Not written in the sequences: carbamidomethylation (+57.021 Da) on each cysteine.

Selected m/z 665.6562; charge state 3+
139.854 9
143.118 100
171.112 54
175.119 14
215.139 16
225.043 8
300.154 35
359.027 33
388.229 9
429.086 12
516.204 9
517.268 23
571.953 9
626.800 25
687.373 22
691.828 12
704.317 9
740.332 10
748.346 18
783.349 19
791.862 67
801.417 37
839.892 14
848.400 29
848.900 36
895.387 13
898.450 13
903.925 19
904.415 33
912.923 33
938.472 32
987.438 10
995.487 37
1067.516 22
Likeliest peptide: AVELSNENAEHNGIENVR (confidence 99%)
Modifications: none | Molecular formula: C81H131N27O32 | Calculated monoisotopic mass: 1993.9453 Da | Intensity explained: 76% | Cleavages seen: 12 of 17 | Neutral mass: 1993.947 Da
What each peak is: 175.119 = y1, 388.229 = y3, 517.268 = y4, 687.373 = y6, 801.417 = y7, 938.472 = y8, 1067.516 = y9, 626.800 = y11^2+, 748.346 = y13^2+, 791.862 = y14^2+, 848.400 = y15^2+, 912.923 = y16^2+, 171.112 = b2, 300.154 = b3, 783.349 = y14-NH3^2+, 839.892 = y15-NH3^2+, 903.925 = y16-H2O^2+, 904.415 = y16-NH3^2+, 143.118 = a2, 848.900 = y15^2+ 13C

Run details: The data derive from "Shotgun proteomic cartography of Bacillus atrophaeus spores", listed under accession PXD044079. organism=Bacillus atrophaeus ATCC 9372. Sample details: strain: ATCC 9372; material: spores; extract: SDS-PAGE single band, trypsin digest. The sample was digested using trypsin. MS/MS acquired on Q Exactive HF.